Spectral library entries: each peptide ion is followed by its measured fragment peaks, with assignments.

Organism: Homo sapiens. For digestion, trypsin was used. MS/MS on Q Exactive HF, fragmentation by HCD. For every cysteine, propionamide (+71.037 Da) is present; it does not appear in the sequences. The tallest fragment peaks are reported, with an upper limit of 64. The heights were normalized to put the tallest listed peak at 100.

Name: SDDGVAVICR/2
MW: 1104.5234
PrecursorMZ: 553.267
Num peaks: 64
84.045 23
84.081 67
86.097 42 imm L/I
88.039 7 imm D
101.071 6
102.055 11
104.053 13
110.071 41
115.087 5
120.080 36
129.102 100
130.086 22
136.075 22
147.112 34
157.060 11
159.076 6
173.055 5
175.071 13 a2
175.118 22 y1
183.148 9
203.066 20 b2
211.144 8
218.150 6
226.117 5
233.128 15
240.133 9
244.128 6
257.112 5
258.106 7
261.124 7
272.124 5 int(DGV)
288.082 6 int(DDG)
292.103 5
294.180 19
303.176 5
310.113 12
318.092 9 b3
332.139 7 y2-NH3
349.164 7 y2
357.103 8 b4-H2O
375.113 13 b4
389.179 4
425.216 8
428.176 8
446.187 12
462.248 21 y3
466.734 13
473.284 6
495.749 7
496.252 24
561.316 22 y4
567.212 14
602.325 11
632.352 82 y5
680.297 17
730.381 13
731.389 18
788.443 12 y7
795.404 11
811.337 7
893.440 9
894.446 20
903.464 10 y8
991.501 6
Confidence: confident